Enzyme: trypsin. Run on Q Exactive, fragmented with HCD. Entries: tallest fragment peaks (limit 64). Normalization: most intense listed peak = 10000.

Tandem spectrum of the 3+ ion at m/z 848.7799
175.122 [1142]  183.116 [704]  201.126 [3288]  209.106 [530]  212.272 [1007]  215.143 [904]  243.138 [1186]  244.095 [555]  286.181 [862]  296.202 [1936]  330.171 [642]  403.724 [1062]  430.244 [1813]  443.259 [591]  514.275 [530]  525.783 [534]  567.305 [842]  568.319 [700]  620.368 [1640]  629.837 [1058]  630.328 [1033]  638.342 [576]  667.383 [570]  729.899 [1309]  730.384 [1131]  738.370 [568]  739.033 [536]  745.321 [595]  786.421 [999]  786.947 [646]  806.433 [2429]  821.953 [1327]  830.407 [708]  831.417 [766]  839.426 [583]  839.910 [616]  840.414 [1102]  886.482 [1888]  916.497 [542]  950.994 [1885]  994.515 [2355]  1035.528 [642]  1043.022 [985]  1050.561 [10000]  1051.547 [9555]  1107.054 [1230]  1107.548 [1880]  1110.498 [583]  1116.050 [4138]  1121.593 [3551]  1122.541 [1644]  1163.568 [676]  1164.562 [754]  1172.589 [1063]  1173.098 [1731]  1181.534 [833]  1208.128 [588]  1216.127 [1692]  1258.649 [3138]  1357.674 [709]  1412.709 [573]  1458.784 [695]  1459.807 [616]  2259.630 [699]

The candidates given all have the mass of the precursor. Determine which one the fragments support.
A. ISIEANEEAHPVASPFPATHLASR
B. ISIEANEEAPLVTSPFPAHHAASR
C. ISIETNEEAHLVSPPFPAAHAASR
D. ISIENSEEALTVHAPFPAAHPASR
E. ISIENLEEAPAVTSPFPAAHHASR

D
The matched b and y ions number 5 for A, 5 for B, 6 for C, 21 for D and 6 for E.

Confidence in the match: high
Peak labels:
175.122  y1+
183.116  b2-H2O+
201.126  b2+
209.106  int(HA)
215.143  int(LT)
243.138  int(IE)
244.095  int(EN)
286.181  int(ALT)
296.202  b3-H2O+
330.171  int(SIE)
403.724  y8++
430.244  y4+
443.259  b4+
525.783  y10++
567.305  y5+
629.837  y12++
638.342  y6+
729.899  y14++
786.421  y15++
806.433  y8+
821.953  y16++
886.482  y17++
950.994  y18++
994.515  y19++
1043.022  y20-NH3++
1050.561  y10+
1051.547  y20++
1107.054  y21-H2O++
1107.548  y21-NH3++
1116.050  y21++
1121.593  y11+
1172.589  y22++
1173.098  y22++ M+1
1216.127  y23++
1258.649  y12+
1458.784  y14+